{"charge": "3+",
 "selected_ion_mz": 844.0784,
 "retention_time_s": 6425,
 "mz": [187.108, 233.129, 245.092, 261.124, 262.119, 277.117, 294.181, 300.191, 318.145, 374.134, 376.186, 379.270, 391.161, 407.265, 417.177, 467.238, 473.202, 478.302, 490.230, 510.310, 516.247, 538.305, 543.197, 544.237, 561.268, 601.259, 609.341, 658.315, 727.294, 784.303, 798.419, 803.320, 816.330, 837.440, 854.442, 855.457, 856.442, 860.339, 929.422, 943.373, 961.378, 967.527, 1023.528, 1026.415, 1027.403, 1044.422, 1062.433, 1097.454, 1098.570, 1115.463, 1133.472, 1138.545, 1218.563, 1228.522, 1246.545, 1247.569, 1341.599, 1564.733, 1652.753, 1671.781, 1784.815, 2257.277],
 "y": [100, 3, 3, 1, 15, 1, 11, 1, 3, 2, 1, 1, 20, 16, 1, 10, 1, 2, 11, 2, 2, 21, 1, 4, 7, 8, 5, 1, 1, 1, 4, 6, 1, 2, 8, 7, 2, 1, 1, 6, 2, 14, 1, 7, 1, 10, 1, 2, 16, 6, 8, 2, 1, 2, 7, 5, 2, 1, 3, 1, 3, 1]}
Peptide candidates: {"NFEVAPPVLMPYGPADSDGTTAIPA": "90%"}
Modified residues: none
Precursor mass error: +1.4 ppm
Matched intensity: 69%
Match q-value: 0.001
Organism: Sordaria macrospora
Precursor neutral mass: 2529.213 Da
Fragment matches:
187.11 y2
538.31 internal PPVLM
391.16 b3
407.27 internal PPVL
1098.57 b10
262.12 b2
967.53 b9
294.18 internal PPV
490.23 b4
601.26 internal PYGPAD
854.44 b8
561.27 b5
544.24 b5-NH3
245.09 b2-NH3
318.15 internal PYG
233.13 internal PY-CO
374.13 b3-NH3
473.20 b4-NH3
658.32 b6
300.19 y3
376.19 internal FEV
277.12 internal FE
929.42 y10-H2O
261.12 internal PY

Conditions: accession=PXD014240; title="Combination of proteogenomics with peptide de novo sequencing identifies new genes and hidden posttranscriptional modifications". Sample origin: Sordaria macrospora. Sample conditions: strain: R19027 (wild type); genotype: wild type; genome: PRJNA391581; material: mycelium; time: 7 days; medium: BMM liquid medium; method: trypsin digestion, pH 8. Digestion: trypsin.